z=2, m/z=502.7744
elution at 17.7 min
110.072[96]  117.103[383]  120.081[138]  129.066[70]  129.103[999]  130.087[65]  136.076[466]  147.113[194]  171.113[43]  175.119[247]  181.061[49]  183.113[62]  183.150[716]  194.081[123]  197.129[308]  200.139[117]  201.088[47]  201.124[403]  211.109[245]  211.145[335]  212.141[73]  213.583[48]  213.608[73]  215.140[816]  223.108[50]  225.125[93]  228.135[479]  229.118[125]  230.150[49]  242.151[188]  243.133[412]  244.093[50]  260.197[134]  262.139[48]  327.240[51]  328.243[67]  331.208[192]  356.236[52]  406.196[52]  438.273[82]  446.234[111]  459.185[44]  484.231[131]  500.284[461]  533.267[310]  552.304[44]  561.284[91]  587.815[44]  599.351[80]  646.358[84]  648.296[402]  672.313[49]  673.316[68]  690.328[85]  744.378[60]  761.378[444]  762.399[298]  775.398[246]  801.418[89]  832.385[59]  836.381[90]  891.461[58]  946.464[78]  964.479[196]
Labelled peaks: 129.103 y1-H2O; 215.140 a2; 136.076 immonium Y; 500.284 y6; 243.133 b2; 147.113 y1; 446.234 y9 2+; 225.125 b2-H2O; 801.418 b8; 599.351 y7; 130.087 y1-NH3; 891.461 y9; 406.196 b3
Assignment: IEYVPAAGGK
Assignment confidence: 99%
PTMs: none
Formula: C46H73N11O14
Calculated mass: 1003.5338 Da
Explained intensity: 33%
Species: Danio rerio

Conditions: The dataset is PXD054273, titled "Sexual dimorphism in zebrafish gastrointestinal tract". The sample was obtained from Danio rerio. The sample: material: gastrointestinal tract. The sample was digested using trypsin. Measured on Q Exactive HF (HCD).